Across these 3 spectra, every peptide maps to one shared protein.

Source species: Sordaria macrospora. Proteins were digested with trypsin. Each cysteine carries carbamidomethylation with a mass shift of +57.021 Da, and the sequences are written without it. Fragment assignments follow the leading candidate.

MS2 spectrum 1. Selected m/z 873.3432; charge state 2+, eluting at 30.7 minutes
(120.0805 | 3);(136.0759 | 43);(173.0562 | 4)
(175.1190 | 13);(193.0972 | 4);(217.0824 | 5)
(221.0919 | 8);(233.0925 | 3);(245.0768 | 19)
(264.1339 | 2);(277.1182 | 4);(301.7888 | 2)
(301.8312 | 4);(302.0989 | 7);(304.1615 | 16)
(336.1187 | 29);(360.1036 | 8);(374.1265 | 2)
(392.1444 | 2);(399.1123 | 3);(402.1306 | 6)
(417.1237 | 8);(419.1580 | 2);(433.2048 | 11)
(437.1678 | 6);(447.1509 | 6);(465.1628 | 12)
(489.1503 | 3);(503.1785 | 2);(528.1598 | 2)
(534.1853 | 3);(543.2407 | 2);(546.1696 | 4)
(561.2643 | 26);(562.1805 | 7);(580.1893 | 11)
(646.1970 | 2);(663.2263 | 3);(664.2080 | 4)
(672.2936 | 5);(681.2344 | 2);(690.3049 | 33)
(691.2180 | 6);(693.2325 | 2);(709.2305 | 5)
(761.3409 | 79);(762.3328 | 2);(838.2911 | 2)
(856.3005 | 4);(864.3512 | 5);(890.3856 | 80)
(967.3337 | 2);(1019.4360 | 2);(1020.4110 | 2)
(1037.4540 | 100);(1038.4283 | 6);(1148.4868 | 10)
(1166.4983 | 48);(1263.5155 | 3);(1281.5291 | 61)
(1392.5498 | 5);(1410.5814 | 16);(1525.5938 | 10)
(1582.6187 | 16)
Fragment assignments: 175.1190 y1 +R | 304.1615 y2 +E | 433.2048 y3 +E | 561.2643 y4 +Q | 690.3049 y5 +E | 761.3409 y6 +A | 890.3856 y7 +E | 1037.4540 y8 +F | 1166.4983 y9 +E | 1281.5291 y10 +D | 1525.5938 y12 +DE | 1582.6187 y13 +G | 221.0919 b2 +YG | 336.1187 b3 +D | 465.1628 b4 +E | 580.1893 b5 +D | 709.2305 b6 +E | 856.3005 b7 +F | 672.2936 y5-H2O | 1019.4360 y8-H2O | 1148.4868 y9-H2O | 1263.5155 y10-H2O | 1392.5498 y11-H2O | 447.1509 b4-H2O | 562.1805 b5-H2O | 691.2180 b6-H2O | 838.2911 b7-H2O | 967.3337 b8-H2O | 193.0972 a2 | 437.1678 a4 | 681.2344 a6 | 173.0562 int. GD | 217.0824 int. DE-CO | 245.0768 int. DE | 277.1182 int. EF | 302.0989 int. GDE | 360.1036 int. DED | 392.1444 int. DEF | 417.1237 int. GDED | 489.1503 int. DEDE | 120.0805 imm. F | 136.0759 imm. Y
Best match: YGDEDEFEAEQEER, probability 0.99

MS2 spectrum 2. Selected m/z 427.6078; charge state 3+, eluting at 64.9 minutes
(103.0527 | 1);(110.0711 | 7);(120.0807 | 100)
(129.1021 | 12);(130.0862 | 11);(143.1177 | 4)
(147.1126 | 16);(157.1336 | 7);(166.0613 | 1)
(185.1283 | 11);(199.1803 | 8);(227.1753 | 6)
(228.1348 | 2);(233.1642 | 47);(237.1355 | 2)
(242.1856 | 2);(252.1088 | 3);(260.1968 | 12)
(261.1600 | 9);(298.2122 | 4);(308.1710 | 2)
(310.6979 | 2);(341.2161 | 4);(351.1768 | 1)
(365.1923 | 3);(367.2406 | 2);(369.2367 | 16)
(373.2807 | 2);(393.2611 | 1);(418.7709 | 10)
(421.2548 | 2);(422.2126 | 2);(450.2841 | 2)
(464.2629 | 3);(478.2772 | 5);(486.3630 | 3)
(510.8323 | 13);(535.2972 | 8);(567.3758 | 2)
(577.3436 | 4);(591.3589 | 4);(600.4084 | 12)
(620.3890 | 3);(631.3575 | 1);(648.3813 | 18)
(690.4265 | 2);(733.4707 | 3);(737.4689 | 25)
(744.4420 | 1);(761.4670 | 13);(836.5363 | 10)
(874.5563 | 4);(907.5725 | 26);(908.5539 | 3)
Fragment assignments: 147.1126 y1 +K | 260.1968 y2 +L | 373.2807 y3 +I | 486.3630 y4 +L | 600.4084 y5 +N | 737.4689 y6 +H | 369.2367 y6^2 | 836.5363 y7 +V | 418.7709 y7^2 | 907.5725 y8 +A | 510.8323 y9^2 +L | 567.3758 y10^2 +L | 261.1600 b2 +FL | 129.1021 y1-H2O | 130.0862 y1-NH3 | 242.1856 y2-H2O | 233.1642 a2 | 157.1336 int. LA-CO | 185.1283 int. LA | 199.1803 int. LL-CO | 227.1753 int. LL | 228.1348 int. NL | 237.1355 int. VH | 252.1088 int. HN | 298.2122 int. LLA | 308.1710 int. AVH | 341.2161 int. NLI | 351.1768 int. VHN | 365.1923 int. HNL | 421.2548 int. LAVH | 422.2126 int. AVHN | 464.2629 int. VHNL | 478.2772 int. HNLI | 110.0711 imm. H | 120.0807 imm. F
Best match: FLLAVHNLILK, probability 0.99

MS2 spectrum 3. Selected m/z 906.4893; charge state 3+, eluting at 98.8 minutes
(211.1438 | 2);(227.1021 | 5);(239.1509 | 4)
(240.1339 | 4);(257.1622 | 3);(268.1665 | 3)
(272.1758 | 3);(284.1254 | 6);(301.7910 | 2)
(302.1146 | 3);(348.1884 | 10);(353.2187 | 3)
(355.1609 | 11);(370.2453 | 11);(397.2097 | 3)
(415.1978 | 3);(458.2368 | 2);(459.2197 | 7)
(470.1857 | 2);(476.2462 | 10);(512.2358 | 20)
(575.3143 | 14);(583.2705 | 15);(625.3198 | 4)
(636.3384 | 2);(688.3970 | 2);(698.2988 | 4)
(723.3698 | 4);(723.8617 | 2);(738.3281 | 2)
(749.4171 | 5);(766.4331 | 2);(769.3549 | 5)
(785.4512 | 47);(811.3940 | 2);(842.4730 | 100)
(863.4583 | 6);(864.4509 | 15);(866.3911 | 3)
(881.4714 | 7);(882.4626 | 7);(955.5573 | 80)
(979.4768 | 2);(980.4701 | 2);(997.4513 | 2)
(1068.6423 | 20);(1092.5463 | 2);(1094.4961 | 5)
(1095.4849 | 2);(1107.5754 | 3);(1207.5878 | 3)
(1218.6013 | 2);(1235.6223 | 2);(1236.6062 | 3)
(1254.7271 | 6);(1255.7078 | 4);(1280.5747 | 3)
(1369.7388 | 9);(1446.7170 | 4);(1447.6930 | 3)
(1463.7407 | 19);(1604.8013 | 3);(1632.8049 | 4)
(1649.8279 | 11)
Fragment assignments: 348.1884 y4 | 476.2462 y5 +Q | 575.3143 y6 +V | 688.3970 y7 +I | 785.4512 y8 +P | 842.4730 y9 +G | 955.5573 y10 +L | 1068.6423 y11 +I | 1254.7271 y12 +W | 1369.7388 y13 +D | 257.1622 b2 +QK | 370.2453 b3 +L | 881.4714 b8 | 1107.5754 b10 +PE | 1235.6223 b11 +Q | 1463.7407 b13 +LD | 1649.8279 b14 +W | 458.2368 y5-H2O | 459.2197 y5-NH3 | 239.1509 b2-H2O | 240.1339 b2-NH3 | 353.2187 b3-NH3 | 636.3384 b6-NH3 | 749.4171 b7-NH3 | 863.4583 b8-H2O | 864.4509 b8-NH3 | 1218.6013 b11-NH3 | 1446.7170 b13-NH3 | 723.3698 b13-H2O^2 | 723.8617 b13-NH3^2 | 1632.8049 b14-NH3 | 211.1438 int. LP | 227.1021 int. PE | 268.1665 int. LGP | 284.1254 int. PAD | 302.1146 int. DW | 355.1609 int. PEQ | 397.2097 int. LPAD | 415.1978 int. LDW | 470.1857 int. DPEQ | 512.2358 int. PADLD | 583.2705 int. PEQLD | 769.3549 int. PEQLDW
Best match: QKLPADLDPEQLDWILGPIVQSGGK, probability 0.99

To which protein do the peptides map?
FACT complex subunit (SMACR_03231, A0A8S8ZZT4).

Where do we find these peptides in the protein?
QKLPADLDPEQLDWILGPIVQSGGK (58-82), FLLAVHNLILK (134-144), YGDEDEFEAEQEER (590-603).

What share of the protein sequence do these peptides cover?
Of the 850 residues in the protein, the peptides cover 50, or 6%.